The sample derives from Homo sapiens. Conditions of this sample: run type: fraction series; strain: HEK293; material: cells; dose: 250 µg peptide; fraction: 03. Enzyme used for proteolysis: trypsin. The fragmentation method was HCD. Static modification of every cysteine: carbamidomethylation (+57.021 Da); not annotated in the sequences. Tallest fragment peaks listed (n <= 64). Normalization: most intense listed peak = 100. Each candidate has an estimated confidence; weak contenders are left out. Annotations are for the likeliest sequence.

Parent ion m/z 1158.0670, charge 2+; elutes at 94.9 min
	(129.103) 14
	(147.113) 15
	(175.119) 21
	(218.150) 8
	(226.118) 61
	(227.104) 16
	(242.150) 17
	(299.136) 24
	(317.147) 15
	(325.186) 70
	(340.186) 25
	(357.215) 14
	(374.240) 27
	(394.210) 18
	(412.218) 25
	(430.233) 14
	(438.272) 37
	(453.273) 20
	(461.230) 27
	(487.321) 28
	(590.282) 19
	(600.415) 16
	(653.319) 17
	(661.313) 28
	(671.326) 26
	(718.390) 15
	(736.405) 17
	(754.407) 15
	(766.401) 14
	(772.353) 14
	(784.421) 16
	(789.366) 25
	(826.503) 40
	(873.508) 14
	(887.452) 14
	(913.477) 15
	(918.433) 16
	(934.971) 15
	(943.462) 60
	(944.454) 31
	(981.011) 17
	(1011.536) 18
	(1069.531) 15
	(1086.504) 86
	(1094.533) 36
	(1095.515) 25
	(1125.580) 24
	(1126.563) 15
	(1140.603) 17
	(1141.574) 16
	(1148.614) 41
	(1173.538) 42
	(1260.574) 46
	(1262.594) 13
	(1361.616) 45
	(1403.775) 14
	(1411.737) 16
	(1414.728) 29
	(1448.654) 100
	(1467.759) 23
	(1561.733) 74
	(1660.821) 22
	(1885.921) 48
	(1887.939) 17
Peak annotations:
  147.113 y1 +K
  218.150 y2 +A
  461.230 y4 +NE
  590.282 y5 +E
  661.313 y6 +A
  789.366 y7 +Q
  918.433 y8 +Q[+0.9840]
  1086.504 y10 +PA
  1173.538 y11 +S
  1260.574 y12 +S
  1361.616 y13 +T
  1448.654 y14 +S
  1561.733 y15 +L
  1660.821 y16 +V
  1885.921 y18 +PQ
  943.462 y18 2+
  430.233 b5
  754.407 b8 +PQV
  129.103 y1-H2O
  772.353 y7-NH3
  412.218 b5-H2O
  736.405 b8-H2O
  1125.580 b12-NH3
  226.118 internal PQ
  317.147 internal GSTA
  325.186 internal PQV
  438.272 internal PQVL
Likeliest peptide: LGSTAPQVLSTSSPAQ[+0.9840]QAENEAK
Reliability: high
Modifications: deamidation on Q16
Elemental formula: C96H159N27O39
Calculated monoisotopic mass: 2314.1288 Da
Precursor mass error: -4.1 ppm
Bond coverage: 15 of 22
From protein: NSFL1 cofactor p47 (NSFL1C, Q9UNZ2)
Residues: 260-282
Measured neutral mass: 2314.119 Da
Stretches of unproven order: L1-A5, P6-Q7, P14-A15, N20-E21